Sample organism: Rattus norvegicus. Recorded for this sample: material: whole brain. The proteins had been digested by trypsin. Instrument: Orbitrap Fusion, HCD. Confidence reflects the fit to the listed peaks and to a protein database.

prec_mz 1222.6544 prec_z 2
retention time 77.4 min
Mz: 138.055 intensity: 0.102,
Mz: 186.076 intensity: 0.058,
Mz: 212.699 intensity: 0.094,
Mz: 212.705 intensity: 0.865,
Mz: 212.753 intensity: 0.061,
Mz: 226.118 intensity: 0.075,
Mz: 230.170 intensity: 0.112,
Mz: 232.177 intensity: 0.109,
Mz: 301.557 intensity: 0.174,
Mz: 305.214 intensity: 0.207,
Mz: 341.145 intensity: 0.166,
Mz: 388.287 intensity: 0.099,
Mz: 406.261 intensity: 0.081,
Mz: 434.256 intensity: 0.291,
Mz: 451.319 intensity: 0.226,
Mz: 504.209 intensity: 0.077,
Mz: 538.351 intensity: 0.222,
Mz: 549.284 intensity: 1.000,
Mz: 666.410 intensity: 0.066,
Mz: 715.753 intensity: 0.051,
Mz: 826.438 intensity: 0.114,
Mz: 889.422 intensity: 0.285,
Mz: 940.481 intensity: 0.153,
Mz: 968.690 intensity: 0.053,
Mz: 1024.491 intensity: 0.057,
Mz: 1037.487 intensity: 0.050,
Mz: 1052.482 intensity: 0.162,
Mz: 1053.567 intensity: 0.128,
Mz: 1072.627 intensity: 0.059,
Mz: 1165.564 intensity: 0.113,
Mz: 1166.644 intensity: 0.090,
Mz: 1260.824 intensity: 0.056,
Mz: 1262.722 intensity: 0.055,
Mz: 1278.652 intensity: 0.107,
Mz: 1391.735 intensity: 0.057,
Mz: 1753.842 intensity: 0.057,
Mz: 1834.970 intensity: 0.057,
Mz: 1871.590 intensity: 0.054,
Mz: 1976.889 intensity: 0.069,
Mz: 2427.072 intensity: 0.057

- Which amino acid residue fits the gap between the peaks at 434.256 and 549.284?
  A residue mass of 115.027, that of aspartate (D), matches the observed gap of 115.028.

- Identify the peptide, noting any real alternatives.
  (tmtpro)-EDPQDYLLLINC(cam)QSK(tmtpro) 99%

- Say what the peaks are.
  226.12 int. PQ, 305.21 cleaved tag, 341.15 int. DPQ, 406.26 a1, 434.26 b1, 451.32 y1, 504.21 int. PQDY, 538.35 y2, 549.28 b2, 666.41 y3, 826.44 y4, 889.42 b5, 940.48 y5, 1024.49 a6, 1052.48 b6, 1053.57 y6, 1165.56 b7, 1166.64 y7, 1278.65 b8, 1391.74 b9

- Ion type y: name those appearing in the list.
  y1, y2, y3, y4, y5, y6 and y7.

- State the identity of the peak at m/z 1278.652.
  m/z 1278.652 is assigned as b8, that is, the first 8 residues (EDPQDYLL), charge 1+.